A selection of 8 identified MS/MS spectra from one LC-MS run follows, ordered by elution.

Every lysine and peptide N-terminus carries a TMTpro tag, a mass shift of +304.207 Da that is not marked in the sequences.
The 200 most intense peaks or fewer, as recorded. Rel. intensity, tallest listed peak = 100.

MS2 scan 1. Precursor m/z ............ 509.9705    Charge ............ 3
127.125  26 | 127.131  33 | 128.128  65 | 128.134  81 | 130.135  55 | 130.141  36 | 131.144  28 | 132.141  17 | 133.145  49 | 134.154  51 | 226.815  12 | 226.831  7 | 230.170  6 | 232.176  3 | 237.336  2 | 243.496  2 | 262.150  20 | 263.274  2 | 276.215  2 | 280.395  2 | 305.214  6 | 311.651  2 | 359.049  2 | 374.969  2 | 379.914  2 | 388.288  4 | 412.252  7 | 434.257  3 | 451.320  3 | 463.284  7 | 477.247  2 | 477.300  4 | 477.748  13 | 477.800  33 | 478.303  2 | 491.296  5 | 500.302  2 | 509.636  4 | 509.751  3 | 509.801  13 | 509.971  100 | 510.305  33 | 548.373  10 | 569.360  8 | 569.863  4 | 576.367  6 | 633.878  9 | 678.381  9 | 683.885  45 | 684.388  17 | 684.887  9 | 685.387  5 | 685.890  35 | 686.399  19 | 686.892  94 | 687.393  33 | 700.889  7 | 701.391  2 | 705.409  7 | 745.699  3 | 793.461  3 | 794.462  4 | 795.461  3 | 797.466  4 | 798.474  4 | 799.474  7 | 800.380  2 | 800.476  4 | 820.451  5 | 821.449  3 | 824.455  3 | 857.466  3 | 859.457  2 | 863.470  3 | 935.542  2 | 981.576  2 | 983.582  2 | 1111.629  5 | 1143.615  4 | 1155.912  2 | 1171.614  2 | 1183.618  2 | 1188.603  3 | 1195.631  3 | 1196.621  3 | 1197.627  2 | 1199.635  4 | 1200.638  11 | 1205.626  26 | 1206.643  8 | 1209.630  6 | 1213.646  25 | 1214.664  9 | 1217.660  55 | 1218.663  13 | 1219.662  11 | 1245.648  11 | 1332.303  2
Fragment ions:
mz,ion
127.125,tag reporter
127.131,tag reporter
128.128,tag reporter
128.134,tag reporter
130.135,tag reporter
130.141,tag reporter
131.144,tag reporter
132.141,tag reporter
133.145,tag reporter
134.154,tag reporter
262.150,y2
305.214,intact tag
412.252,y4++
463.284,b2
509.971,p+++
510.305,p+++ M+1
548.373,a3
569.360,b5++
569.863,b5++ M+1
576.367,b3
633.878,b6++
705.409,b4
Candidate sequences:
1. GTLEKESR (90%)
Precursor error: -1.1 ppm
Measured neutral mass: 1526.890 Da

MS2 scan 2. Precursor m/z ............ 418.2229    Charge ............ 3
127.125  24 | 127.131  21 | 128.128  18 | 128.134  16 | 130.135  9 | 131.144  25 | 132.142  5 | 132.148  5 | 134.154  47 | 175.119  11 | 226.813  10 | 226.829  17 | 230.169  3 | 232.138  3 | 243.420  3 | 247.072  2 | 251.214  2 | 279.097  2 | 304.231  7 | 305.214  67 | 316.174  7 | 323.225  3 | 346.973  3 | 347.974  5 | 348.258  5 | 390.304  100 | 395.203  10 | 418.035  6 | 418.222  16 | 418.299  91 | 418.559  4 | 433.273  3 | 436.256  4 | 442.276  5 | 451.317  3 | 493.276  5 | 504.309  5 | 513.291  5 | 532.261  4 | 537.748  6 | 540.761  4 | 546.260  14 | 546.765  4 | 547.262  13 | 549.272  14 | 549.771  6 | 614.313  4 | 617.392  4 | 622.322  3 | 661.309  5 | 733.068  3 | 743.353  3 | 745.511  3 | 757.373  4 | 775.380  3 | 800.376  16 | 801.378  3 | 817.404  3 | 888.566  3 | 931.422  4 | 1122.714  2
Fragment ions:
mz,ion
127.125,tag reporter
127.131,tag reporter
128.128,tag reporter
128.134,tag reporter
130.135,tag reporter
131.144,tag reporter
132.142,tag reporter
132.148,tag reporter
134.154,tag reporter
175.119,y1
305.214,intact tag
316.174,y4++
418.222,p+++
418.559,p+++ M+1
436.256,b1
493.276,b2
614.313,y4-NH3
622.322,b3
743.353,y5-NH3
800.376,y6-NH3
801.378,y6-NH3 M+1
817.404,y6
Candidate sequences:
1. MGENWRR (90%)
Precursor error: +0.1 ppm
Measured neutral mass: 1251.647 Da

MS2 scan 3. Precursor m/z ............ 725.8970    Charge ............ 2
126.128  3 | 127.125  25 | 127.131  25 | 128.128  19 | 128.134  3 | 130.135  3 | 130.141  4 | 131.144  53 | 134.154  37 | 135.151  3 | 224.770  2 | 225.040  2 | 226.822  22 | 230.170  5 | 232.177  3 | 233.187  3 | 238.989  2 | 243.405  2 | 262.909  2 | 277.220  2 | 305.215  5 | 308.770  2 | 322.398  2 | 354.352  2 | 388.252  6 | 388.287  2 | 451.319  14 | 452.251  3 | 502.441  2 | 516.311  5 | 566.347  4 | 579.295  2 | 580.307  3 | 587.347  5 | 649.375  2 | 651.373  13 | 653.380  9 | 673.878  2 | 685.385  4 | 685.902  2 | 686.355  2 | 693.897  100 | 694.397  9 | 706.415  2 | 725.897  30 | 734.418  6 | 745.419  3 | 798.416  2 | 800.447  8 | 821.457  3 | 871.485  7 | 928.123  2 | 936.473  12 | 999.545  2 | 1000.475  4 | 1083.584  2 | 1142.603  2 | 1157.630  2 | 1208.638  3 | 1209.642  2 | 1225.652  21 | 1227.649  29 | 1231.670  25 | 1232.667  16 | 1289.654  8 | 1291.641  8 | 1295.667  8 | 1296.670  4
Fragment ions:
mz,ion
126.128,tag reporter
127.125,tag reporter
127.131,tag reporter
128.128,tag reporter
128.134,tag reporter
130.135,tag reporter
130.141,tag reporter
131.144,tag reporter
134.154,tag reporter
135.151,tag reporter
305.215,intact tag
451.319,y1
452.251,b1
516.311,b2-CH4SO
566.347,y2
580.307,b2
587.347,b3-CH4SO
653.380,y3
693.897,p-CH4SO++
694.397,p-CH4SO++ M+1
725.897,p++
734.418,b4-CH4SO
798.416,b4
800.447,y4
871.485,y5
936.473,b6-CH4SO
999.545,y6
1000.475,b6
Candidate sequences:
1. M[Oxidation]QAFSDK (90%)
Precursor error: +0.8 ppm
Measured neutral mass: 1449.779 Da

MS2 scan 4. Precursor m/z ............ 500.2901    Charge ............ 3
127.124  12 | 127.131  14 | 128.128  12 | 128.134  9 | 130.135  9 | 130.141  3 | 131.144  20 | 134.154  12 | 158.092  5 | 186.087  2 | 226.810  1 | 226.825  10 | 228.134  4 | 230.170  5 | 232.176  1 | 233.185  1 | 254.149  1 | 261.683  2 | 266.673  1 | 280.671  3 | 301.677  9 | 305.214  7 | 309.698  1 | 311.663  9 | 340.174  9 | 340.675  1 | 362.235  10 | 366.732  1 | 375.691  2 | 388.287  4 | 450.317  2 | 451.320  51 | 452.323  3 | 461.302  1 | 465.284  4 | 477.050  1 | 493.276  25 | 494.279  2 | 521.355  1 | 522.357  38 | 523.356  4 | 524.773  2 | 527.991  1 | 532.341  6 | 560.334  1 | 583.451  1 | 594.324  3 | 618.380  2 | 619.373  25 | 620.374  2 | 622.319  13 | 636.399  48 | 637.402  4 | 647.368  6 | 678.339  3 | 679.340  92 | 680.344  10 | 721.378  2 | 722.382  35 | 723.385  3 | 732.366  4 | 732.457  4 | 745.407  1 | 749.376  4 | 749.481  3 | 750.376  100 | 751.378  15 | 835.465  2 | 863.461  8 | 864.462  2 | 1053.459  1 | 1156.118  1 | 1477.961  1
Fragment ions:
mz,ion
127.124,tag reporter
127.131,tag reporter
128.128,tag reporter
128.134,tag reporter
130.135,tag reporter
130.141,tag reporter
131.144,tag reporter
134.154,tag reporter
158.092,internal-NA-CO
186.087,internal-NA
228.134,internal-IN
261.683,y2++
305.214,intact tag
362.235,b1
366.732,y4-NH3++
451.320,y1
452.323,y1 M+1
465.284,a2
493.276,b2
494.279,b2 M+1
522.357,y2
523.356,y2 M+1
594.324,a3
619.373,y3-NH3
620.374,y3-NH3 M+1
622.319,b3
636.399,y3
637.402,y3 M+1
679.340,b4
680.344,b4 M+1
722.382,a5
723.385,a5 M+1
732.366,b5-H2O
732.457,y4-NH3
749.481,y4
750.376,b5
751.378,b5 M+1
835.465,a6
863.461,b6
864.462,b6 M+1
Candidate sequences:
1. GMEGAINAK (99%)
Precursor error: +1.0 ppm
Measured neutral mass: 1497.848 Da

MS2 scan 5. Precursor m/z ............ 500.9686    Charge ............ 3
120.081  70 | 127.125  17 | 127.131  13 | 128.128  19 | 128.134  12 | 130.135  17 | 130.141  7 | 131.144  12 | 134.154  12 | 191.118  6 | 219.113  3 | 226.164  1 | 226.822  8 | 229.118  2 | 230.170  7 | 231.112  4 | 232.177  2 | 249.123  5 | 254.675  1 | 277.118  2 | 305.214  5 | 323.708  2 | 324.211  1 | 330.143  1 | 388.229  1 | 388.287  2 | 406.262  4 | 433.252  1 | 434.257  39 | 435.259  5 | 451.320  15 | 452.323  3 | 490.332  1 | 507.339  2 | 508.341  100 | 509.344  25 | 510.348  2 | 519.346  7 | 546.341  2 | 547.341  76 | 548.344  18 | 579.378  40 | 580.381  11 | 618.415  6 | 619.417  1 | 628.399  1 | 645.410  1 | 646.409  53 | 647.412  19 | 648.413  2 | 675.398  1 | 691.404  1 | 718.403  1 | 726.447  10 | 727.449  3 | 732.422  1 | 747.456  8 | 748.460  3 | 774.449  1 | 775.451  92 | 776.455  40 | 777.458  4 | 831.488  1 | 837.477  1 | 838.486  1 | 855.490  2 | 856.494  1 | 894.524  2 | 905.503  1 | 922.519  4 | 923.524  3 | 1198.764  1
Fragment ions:
mz,ion
120.081,imm F
127.125,tag reporter
127.131,tag reporter
128.128,tag reporter
128.134,tag reporter
130.135,tag reporter
130.141,tag reporter
131.144,tag reporter
134.154,tag reporter
191.118,internal-FA-CO
219.113,internal-FA
226.164,y1++
229.118,internal-VE
249.123,internal-EF-CO
254.675,y2++
277.118,internal-EF
305.214,intact tag
406.262,a1
434.257,b1
435.259,b1 M+1
451.320,y1
452.323,y1 M+1
490.332,y2-H2O
508.341,y2
509.344,y2 M+1
510.348,y2 M+2
519.346,a2
547.341,b2
548.344,b2 M+1
579.378,y3
580.381,y3 M+1
618.415,a3
619.417,a3 M+1
628.399,b3-H2O
646.409,b3
647.412,b3 M+1
648.413,b3 M+2
726.447,y4
727.449,y4 M+1
747.456,a4
748.460,a4 M+1
775.451,b4
776.455,b4 M+1
777.458,b4 M+2
837.477,y5-H2O
838.486,y5-H2O M+1
855.490,y5
856.494,y5 M+1
894.524,a5
922.519,b5
923.524,b5 M+1
Candidate sequences:
1. ELVEFAGK (99%)
Precursor error: -0.3 ppm
Measured neutral mass: 1499.884 Da

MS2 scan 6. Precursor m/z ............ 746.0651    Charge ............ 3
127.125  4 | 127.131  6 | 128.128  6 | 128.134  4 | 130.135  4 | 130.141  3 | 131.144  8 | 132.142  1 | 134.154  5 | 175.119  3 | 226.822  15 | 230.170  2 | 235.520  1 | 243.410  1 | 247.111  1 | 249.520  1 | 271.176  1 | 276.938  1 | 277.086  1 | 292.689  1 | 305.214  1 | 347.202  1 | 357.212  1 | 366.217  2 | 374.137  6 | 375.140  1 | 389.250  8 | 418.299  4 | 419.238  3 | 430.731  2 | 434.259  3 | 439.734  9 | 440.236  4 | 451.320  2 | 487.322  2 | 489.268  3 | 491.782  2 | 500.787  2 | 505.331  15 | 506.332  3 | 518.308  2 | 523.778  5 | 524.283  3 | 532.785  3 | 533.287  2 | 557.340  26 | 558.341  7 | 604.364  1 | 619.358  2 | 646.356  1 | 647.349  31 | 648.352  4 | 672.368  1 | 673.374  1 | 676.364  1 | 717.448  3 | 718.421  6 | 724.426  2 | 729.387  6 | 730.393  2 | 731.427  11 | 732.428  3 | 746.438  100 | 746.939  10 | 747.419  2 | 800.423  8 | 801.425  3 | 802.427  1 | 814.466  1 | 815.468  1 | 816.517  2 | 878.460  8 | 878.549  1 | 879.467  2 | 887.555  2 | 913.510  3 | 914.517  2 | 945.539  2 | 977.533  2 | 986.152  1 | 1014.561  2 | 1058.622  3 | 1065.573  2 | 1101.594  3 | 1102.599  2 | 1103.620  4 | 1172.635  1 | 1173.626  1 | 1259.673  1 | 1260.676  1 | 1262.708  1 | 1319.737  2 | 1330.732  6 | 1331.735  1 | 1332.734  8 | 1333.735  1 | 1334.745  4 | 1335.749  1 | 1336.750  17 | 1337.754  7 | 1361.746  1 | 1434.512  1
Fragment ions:
mz,ion
127.125,tag reporter
127.131,tag reporter
128.128,tag reporter
128.134,tag reporter
130.135,tag reporter
130.141,tag reporter
131.144,tag reporter
132.142,tag reporter
134.154,tag reporter
175.119,y1
305.214,intact tag
347.202,y3
374.137,internal-PEM[Oxidation]
375.140,internal-PEM[Oxidation] M+1
418.299,b1
487.322,b2-H2O
505.331,b2
506.332,b2 M+1
557.340,y5
558.341,y5 M+1
672.368,y6
673.374,y6 M+1
729.387,y7
730.393,y7 M+1
731.427,b4
732.428,b4 M+1
800.423,y8
801.425,y8 M+1
802.427,y8 M+2
814.466,b5-CH4SO
815.468,b5-CH4SO M+1
878.460,b5
879.467,b5 M+1
913.510,y9
914.517,y9 M+1
977.533,b6
1014.561,y10
1101.594,y11
1102.599,y11 M+1
1172.635,y12
1259.673,y13
1260.676,y13 M+1
Candidate sequences:
1. LSPEM[Oxidation]VSASTLAGDPITAR (99%)
Precursor error: -0.3 ppm
Measured neutral mass: 2235.173 Da
Looks chimeric with: ELGLVATDTLR, charge 2, m/z 746.44; its peaks: y3 389.250, b3 604.364, y6 676.364, b4 717.448, b5 816.517, b6 887.555, y9 945.539, y10 1058.622, b8 1103.620

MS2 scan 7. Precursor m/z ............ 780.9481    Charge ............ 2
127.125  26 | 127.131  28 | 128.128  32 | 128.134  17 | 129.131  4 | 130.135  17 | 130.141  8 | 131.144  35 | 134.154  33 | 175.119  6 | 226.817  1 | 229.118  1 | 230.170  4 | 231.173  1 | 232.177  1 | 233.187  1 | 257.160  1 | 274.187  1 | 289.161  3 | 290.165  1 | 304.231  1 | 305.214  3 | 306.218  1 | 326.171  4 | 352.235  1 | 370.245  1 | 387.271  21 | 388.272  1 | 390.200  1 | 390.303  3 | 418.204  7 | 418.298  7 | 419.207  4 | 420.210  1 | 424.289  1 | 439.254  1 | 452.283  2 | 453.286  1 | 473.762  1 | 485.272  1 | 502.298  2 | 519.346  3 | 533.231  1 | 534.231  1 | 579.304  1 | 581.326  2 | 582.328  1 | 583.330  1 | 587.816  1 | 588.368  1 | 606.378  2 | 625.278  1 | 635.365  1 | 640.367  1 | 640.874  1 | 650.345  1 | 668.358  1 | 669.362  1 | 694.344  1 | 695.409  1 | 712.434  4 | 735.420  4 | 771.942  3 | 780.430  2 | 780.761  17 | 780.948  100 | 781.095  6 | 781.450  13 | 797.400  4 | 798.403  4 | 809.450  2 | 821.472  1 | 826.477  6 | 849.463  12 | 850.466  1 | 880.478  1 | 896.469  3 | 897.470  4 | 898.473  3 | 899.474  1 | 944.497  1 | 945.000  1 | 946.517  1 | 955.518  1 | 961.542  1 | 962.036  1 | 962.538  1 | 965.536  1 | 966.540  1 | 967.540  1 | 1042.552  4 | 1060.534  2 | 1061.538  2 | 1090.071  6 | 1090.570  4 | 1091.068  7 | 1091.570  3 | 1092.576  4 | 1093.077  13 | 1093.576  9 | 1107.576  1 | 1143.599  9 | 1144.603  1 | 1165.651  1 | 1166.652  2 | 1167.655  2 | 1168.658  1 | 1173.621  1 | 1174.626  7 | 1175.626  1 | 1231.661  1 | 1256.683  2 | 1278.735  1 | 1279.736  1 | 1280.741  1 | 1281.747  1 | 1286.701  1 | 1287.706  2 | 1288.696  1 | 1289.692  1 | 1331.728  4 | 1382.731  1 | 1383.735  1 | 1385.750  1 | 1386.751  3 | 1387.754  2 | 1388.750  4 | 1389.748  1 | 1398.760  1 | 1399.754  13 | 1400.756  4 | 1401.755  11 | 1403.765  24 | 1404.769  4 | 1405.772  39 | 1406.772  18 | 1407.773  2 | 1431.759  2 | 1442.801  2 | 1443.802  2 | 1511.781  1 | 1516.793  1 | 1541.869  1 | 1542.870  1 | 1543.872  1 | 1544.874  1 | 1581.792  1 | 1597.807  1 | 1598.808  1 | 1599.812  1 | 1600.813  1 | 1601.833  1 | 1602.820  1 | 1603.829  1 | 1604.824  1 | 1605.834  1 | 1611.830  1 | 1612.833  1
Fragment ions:
mz,ion
127.125,tag reporter
127.131,tag reporter
128.128,tag reporter
128.134,tag reporter
129.131,tag reporter
130.135,tag reporter
130.141,tag reporter
131.144,tag reporter
134.154,tag reporter
175.119,y1
257.160,y2-NH3
274.187,y2
305.214,intact tag
306.218,intact tag M+1
326.171,internal-PID
370.245,y3-NH3
387.271,y3
388.272,y3 M+1
390.303,a1
418.298,b1
439.254,internal-PIDL
485.272,y4-NH3
502.298,y4
519.346,b2
588.368,b3-H2O
606.378,b3
695.409,y6-NH3
712.434,y6
735.420,b4
771.942,p-H2O++
780.948,p++
781.450,p++ M+1
809.450,y7-NH3
821.472,a5
826.477,y7
849.463,b5
850.466,b5 M+1
946.517,b6
955.518,y8
1042.552,y9
1143.599,y10
1144.603,y10 M+1
1174.626,b8
1175.626,b8 M+1
1287.706,b9
Candidate sequences:
1. LTSENPIDLVR (99%)
Precursor error: -1.7 ppm
Measured neutral mass: 1559.882 Da
Looks chimeric with: FESEVYILSKDEGGR, charge 3, m/z 779.76; its peaks: y3 289.161, y4 418.204, y5 533.231, b2 581.326, b3 668.358, b4 797.400, b5 896.469, y6 965.536, y8 1165.651, y9 1278.735

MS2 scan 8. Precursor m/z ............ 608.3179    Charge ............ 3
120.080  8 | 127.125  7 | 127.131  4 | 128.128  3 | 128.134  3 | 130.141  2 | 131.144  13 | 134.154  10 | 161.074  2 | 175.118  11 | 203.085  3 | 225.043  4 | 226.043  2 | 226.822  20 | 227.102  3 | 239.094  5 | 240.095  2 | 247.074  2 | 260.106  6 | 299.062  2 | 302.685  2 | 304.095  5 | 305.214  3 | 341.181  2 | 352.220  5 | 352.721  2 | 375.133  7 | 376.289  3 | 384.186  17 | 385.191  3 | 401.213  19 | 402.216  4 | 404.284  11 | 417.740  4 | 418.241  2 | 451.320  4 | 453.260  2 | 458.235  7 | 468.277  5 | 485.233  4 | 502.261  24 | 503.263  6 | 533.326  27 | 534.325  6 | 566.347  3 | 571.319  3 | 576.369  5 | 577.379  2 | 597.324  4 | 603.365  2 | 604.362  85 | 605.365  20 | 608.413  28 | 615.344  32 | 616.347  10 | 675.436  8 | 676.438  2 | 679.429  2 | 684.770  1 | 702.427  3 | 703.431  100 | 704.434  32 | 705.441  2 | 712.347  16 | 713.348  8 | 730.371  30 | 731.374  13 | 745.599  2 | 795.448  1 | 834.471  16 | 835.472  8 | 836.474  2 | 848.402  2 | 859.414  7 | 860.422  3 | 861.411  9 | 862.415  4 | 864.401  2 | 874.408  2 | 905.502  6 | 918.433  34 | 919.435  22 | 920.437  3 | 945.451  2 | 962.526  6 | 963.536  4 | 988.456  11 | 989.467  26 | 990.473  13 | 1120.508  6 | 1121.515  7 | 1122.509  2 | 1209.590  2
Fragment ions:
mz,ion
127.125,tag reporter
127.131,tag reporter
128.128,tag reporter
128.134,tag reporter
130.141,tag reporter
131.144,tag reporter
134.154,tag reporter
175.118,y1
203.085,internal-MA
227.102,internal-PE
247.074,internal-MD
260.106,internal-MAG
304.095,internal-GMD
305.214,intact tag
375.133,internal-AGMD
376.289,a1
384.186,y3-NH3
385.191,y3-NH3 M+1
401.213,y3
402.216,y3 M+1
404.284,b1
485.233,y4-NH3
502.261,y4
503.263,y4 M+1
533.326,b2
534.325,b2 M+1
576.369,a3
604.362,b3
605.365,b3 M+1
615.344,y5
616.347,y5 M+1
675.436,a4
676.438,a4 M+1
703.431,b4
704.434,b4 M+1
705.441,b4 M+2
730.371,y6
731.374,y6 M+1
834.471,b5
835.472,b5 M+1
836.474,b5 M+2
861.411,y7
862.415,y7 M+1
905.502,b6
918.433,y8
919.435,y8 M+1
920.437,y8 M+2
962.526,b7
963.536,b7 M+1
989.467,y9
990.473,y9 M+1
1120.508,y10
1121.515,y10 M+1
1122.509,y10 M+2
Candidate sequences:
1. VEAVMAGMDITPER (99%)
Precursor error: +1.6 ppm
Measured neutral mass: 1821.932 Da

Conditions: Proteolysis: trypsin. MS/MS acquired on Orbitrap Fusion Lumos.